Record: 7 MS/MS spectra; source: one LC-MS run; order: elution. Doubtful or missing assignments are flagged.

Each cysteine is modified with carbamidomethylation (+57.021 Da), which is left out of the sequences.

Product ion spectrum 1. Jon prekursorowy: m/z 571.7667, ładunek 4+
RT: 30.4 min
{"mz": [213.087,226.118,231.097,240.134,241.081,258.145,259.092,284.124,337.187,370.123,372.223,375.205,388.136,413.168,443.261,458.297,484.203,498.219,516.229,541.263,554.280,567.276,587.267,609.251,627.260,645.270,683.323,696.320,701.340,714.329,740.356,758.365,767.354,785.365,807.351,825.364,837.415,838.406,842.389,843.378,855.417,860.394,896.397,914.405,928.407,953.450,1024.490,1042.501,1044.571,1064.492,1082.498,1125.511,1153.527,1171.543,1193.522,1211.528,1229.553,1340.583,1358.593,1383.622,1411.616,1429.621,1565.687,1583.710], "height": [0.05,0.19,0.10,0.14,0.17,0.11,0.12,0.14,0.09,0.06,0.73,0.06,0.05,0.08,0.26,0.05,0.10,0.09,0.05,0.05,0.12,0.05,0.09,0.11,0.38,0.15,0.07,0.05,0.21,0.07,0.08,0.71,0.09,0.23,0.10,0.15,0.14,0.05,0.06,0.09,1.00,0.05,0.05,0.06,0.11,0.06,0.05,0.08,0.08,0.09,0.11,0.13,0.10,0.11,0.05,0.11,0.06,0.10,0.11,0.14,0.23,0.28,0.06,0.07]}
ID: EEEKEPTKEGEAPEEEAPQK - fairly high
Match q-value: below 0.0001; Order not shown by the fragments: P6-T7, K8-E14, P18-K20
What each peak is: {"231.10": "a2", "241.08": "b2-H2O", "258.15": "y2-NH3", "259.09": "b2", "370.12": "b3-H2O", "372.22": "y3", "388.14": "b3", "443.26": "y4", "498.22": "b4-H2O", "516.23": "b4", "627.26": "b5-H2O", "645.27": "b5", "701.34": "y6", "825.36": "b7-H2O", "843.38": "b7", "953.45": "b8-H2O", "1082.50": "b9-H2O", "1340.58": "b12-NH3", "1565.69": "b14-H2O", "1583.71": "b14"}

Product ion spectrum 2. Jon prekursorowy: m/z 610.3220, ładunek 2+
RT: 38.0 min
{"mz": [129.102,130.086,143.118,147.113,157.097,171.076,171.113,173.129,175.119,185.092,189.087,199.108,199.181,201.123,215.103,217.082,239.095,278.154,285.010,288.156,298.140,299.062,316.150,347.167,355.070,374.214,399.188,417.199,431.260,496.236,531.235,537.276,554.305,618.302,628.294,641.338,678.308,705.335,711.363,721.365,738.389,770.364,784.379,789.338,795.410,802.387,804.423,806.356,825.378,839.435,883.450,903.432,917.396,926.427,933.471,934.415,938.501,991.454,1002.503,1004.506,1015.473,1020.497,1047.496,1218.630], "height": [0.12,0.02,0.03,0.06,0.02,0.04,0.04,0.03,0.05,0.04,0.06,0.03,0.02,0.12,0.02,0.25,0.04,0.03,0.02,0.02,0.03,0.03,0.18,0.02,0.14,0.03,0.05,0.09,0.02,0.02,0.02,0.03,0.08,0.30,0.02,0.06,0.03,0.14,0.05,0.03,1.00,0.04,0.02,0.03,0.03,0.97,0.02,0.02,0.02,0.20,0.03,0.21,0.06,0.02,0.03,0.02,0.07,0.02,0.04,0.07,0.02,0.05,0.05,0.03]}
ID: SKAEGGEIAVMK - fairly high
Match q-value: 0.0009; Order not shown by the fragments: S1-K2, G6-V10
What each peak is: {"129.10": "y1-H2O", "130.09": "y1-NH3", "147.11": "y1", "199.11": "b2-NH3", "278.15": "y2", "374.21": "y7++", "399.19": "b4-NH3", "537.28": "b11++", "804.42": "y8", "933.47": "y9", "1004.51": "y10"}
Likely also present: TDVTPSPM[+15.9949]AQR (2+), giving y1 175.12, b2 217.08, b3 316.15, b4 417.20, y5 618.30, y6 705.34, y7 802.39, y8 903.43, y9 1002.50

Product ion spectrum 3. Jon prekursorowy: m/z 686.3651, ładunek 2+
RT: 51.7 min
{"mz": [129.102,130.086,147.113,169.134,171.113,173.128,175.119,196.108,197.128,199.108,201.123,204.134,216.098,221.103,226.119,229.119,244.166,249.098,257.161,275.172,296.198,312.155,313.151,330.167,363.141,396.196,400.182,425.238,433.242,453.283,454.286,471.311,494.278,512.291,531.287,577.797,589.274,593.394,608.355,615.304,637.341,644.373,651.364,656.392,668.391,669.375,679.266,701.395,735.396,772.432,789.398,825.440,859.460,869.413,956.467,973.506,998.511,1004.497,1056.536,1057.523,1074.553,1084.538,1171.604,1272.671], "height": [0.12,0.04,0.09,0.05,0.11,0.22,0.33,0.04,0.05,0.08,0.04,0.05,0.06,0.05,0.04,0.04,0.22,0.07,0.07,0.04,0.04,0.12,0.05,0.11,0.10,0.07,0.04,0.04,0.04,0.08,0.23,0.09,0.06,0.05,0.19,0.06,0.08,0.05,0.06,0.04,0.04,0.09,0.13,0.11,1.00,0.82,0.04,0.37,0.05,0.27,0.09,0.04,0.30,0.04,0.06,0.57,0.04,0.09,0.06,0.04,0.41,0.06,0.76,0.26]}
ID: TVPTNSAGIGEVAR - high
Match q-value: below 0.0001; Order not shown by the fragments: T1-V2, G10-A13
What each peak is: {"169.13": "VP-CO internal", "171.11": "GI internal", "173.13": "a2", "175.12": "y1", "197.13": "VP internal", "199.11": "PT internal", "201.12": "b2", "216.10": "TN internal", "229.12": "EV internal", "313.15": "PTN internal", "400.18": "PTNS internal", "531.29": "y5", "577.80": "y12-NH3++", "644.37": "y6", "701.40": "y7", "772.43": "y8", "859.46": "y9", "973.51": "y10", "1056.54": "y11-H2O", "1057.52": "y11-NH3", "1074.55": "y11", "1171.60": "y12"}

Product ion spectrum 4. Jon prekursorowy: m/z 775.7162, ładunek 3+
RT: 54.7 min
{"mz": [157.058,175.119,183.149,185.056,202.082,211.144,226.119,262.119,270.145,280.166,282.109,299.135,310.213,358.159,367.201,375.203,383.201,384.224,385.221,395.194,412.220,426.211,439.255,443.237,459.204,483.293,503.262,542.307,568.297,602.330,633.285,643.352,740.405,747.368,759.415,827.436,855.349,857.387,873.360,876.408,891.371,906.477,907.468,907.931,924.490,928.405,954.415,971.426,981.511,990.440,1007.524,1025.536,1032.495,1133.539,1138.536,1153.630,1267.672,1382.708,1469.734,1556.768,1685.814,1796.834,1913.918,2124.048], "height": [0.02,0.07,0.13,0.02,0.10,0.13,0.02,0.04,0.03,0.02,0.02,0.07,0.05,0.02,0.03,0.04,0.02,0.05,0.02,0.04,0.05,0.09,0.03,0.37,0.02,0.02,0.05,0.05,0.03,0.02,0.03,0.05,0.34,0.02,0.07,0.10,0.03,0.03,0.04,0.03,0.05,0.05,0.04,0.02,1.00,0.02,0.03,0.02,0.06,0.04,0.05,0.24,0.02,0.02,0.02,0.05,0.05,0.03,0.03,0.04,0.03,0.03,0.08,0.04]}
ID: SNPLVEESSDNKTPSPTVPGNR - high
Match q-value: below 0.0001; Order not shown by the fragments: S1-N2, P19-N21
What each peak is: {"175.12": "y1", "183.15": "PL-CO internal", "185.06": "b2-NH3", "202.08": "b2", "211.14": "PL internal", "282.11": "b3-NH3", "299.14": "b3", "310.21": "PLV internal", "358.16": "VEE internal", "384.22": "a4", "395.19": "b4-NH3", "412.22": "b4", "426.21": "y4-NH3", "439.26": "PLVE internal", "443.24": "y4", "542.31": "y5", "568.30": "PLVEE internal", "643.35": "y6", "740.41": "y7", "827.44": "y8", "906.48": "y9-H2O", "907.47": "y9-NH3", "907.93": "y17++", "924.49": "y9", "1007.52": "y10-H2O", "1025.54": "y10", "1153.63": "y11", "1267.67": "y12", "1382.71": "y13", "1469.73": "y14", "1556.77": "y15", "1685.81": "y16", "1796.83": "y17-H2O", "1913.92": "y18", "2124.05": "y20"}

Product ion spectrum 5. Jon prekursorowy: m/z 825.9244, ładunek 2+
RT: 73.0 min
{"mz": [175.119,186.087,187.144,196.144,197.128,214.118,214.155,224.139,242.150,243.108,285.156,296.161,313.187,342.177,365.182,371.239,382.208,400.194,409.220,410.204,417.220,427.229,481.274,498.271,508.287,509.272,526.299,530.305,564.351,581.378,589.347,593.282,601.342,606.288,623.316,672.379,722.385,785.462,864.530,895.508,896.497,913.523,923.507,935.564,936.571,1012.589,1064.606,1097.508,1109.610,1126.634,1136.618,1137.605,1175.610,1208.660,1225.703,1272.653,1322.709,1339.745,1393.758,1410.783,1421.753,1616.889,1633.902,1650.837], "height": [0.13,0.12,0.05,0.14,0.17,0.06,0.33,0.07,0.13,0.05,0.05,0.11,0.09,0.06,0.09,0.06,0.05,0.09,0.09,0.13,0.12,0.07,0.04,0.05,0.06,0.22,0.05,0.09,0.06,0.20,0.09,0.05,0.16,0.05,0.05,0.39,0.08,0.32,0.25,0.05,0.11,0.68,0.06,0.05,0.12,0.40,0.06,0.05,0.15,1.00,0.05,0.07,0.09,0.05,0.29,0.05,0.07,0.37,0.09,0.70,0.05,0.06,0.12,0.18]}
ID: AQNAHAYVNAGFLFK - low
What each peak is: {"593.28": "b6", "895.51": "y8", "1097.51": "b11", "1650.84": "parent"}
Likely also present: QIANVNVQIAAINQR (2+), giving y1 175.12, b2 242.15, b3 313.19, y3 417.22, b4 427.23, b5 526.30, y4 530.31, y5 601.34, y6 672.38, y7 785.46, y8 913.52, y9 1012.59, y10 1126.63, y11 1225.70, y12 1339.75, y13 1410.78

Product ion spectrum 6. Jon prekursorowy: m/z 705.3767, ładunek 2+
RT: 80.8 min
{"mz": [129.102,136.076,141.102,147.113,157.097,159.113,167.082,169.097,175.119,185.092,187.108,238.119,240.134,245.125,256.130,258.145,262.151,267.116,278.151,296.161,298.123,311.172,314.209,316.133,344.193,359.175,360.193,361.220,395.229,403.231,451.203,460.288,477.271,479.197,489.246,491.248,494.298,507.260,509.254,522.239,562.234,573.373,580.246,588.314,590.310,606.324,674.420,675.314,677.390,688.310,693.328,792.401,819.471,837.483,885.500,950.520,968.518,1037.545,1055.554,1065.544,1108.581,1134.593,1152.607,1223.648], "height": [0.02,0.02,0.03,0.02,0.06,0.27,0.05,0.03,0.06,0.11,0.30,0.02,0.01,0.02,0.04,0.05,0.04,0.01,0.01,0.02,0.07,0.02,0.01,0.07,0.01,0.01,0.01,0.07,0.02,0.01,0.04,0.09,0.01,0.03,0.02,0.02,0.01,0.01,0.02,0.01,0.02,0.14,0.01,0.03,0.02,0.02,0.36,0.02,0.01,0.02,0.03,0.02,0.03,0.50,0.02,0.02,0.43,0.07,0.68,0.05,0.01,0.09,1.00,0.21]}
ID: SVAPSMYTLVVSR - high
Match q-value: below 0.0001; Order not shown by the fragments: S1-V2
What each peak is: {"136.08": "imm. Y", "157.10": "PS-CO internal", "159.11": "a2", "167.08": "PS-H2O internal", "169.10": "b2-H2O", "175.12": "y1", "185.09": "PS internal", "187.11": "b2", "238.12": "APS-H2O internal", "240.13": "b3-H2O", "245.13": "y2-NH3", "256.13": "APS internal", "258.15": "b3", "262.15": "y2", "298.12": "PSM-H2O internal", "314.21": "TLV internal", "316.13": "PSM internal", "344.19": "y3-NH3", "361.22": "y3", "460.29": "y4", "477.27": "YTLV internal", "479.20": "PSMY internal", "573.37": "y5", "580.25": "PSMYT internal", "674.42": "y6", "693.33": "PSMYTL internal", "819.47": "y7-H2O", "837.48": "y7", "950.52": "y8-H2O", "968.52": "y8", "1037.55": "y9-H2O", "1055.55": "y9", "1134.59": "y10-H2O", "1152.61": "y10", "1223.65": "y11"}

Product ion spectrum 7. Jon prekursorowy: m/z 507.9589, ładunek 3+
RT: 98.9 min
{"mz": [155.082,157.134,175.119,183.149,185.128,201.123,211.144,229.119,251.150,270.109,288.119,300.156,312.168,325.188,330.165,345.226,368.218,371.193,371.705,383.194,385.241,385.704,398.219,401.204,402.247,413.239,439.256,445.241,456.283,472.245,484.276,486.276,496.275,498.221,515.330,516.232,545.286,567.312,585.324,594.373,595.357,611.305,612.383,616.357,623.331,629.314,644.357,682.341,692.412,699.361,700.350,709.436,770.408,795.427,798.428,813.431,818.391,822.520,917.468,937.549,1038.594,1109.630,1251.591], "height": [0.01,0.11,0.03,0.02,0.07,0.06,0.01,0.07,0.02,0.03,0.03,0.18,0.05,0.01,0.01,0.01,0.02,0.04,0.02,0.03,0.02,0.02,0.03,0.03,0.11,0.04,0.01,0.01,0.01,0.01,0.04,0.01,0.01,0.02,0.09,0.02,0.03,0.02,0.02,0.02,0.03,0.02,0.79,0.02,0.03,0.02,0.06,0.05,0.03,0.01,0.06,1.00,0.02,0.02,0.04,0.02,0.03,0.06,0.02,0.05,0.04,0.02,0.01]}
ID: ALDLATDLPPLGGIR - high
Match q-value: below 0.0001; Order not shown by the fragments: A1-L2, G13-I14
What each peak is: {"157.13": "a2", "175.12": "y1", "183.15": "LP-CO internal", "185.13": "b2", "201.12": "LD-CO internal", "211.14": "LP internal", "229.12": "LD internal", "270.11": "ATD-H2O internal", "288.12": "ATD internal", "300.16": "b3", "325.19": "PLGG internal", "330.17": "TDL internal", "345.23": "y3", "401.20": "DLAT internal", "402.25": "y4", "413.24": "b4", "456.28": "a5", "484.28": "b5", "515.33": "y5", "567.31": "b6-H2O", "585.32": "b6", "595.36": "y6-NH3", "612.38": "y6", "682.34": "b7-H2O", "692.41": "y7-NH3", "700.35": "b7", "709.44": "y7", "795.43": "b8-H2O", "813.43": "b8", "822.52": "y8", "937.55": "y9", "1038.59": "y10", "1109.63": "y11"}

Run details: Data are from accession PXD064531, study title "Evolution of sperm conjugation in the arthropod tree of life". The study traces how sperm conjugation evolved across arthropods and uses comparative proteomics of spermatostyles (sperm conjugate structures) from true bugs to test for molecular convergence with beetles. Spermatostyles pooled from several males were prepared in two replicate samples per species, each split into four gel slices. Experimental condition: organism: Cuerna striata; material: spermatostyles (pooled from several males); extract: SDS-PAGE gel slice, in-gel tryptic digest; fraction: gel slice 2. The enzyme used for digestion was trypsin. Instrument for these spectra: Orbitrap Fusion Lumos.